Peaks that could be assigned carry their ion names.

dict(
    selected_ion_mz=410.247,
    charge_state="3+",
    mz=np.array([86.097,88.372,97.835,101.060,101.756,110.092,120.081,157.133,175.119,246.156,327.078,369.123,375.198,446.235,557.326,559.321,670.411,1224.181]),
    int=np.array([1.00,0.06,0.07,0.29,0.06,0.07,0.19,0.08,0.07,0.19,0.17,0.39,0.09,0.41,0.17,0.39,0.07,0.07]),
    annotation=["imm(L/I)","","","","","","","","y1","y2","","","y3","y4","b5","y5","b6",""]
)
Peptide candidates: {"KDLSILLAEAR": "confident, 99%"}
Modifications: none; Chemical formula: C54H97N15O17; Intensity explained: 62%; Cleavages seen: 6 of 10; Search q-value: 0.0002; Measured neutral mass: 1227.719 Da; Order taken from the database: K1-I5

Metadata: The sample is from Pseudomonas aeruginosa BWHPSA046. Conditions of this sample: strain: PAO1; material: total cell lysate; extract: streptavidin enrichment of desthiobiotin-clicked proteins. Digestion was done with trypsin. Spectra from Q Exactive Plus. Fragment m/z values are singly charged equivalents where a charge could be assigned, and as recorded otherwise.